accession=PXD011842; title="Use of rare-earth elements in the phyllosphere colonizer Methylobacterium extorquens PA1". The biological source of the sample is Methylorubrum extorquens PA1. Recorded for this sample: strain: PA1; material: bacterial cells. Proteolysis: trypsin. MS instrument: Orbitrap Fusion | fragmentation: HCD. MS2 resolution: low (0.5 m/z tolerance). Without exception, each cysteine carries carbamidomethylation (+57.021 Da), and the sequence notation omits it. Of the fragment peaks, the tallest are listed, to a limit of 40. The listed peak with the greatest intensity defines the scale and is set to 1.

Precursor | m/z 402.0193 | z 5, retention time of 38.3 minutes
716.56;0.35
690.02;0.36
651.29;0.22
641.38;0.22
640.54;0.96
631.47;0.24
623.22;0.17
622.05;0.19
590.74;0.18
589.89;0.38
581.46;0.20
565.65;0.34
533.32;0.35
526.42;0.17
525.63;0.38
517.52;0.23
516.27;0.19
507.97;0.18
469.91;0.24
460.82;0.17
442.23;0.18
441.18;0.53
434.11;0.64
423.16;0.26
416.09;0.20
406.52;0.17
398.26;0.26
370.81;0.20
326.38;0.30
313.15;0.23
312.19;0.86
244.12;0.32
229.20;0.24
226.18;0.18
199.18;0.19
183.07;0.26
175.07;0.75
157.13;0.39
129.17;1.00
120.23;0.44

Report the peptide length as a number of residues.
The peptide has 17 residues.

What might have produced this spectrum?
LDGDKVVTEERIPLEHR - 0.99

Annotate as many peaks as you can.
640.54 y10++, 312.19 y2, 175.07 y1, 441.18 y3, 525.63 y8++, 589.89 y9++, 690.02 y11++, 565.65 b15+++, 326.38 y5++, 423.16 y3-H2O, 229.20 b2, 651.29 y5, 622.05 b11++, 442.23 y3 13C, 460.82 y7++

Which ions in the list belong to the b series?
b2, b11 and b15.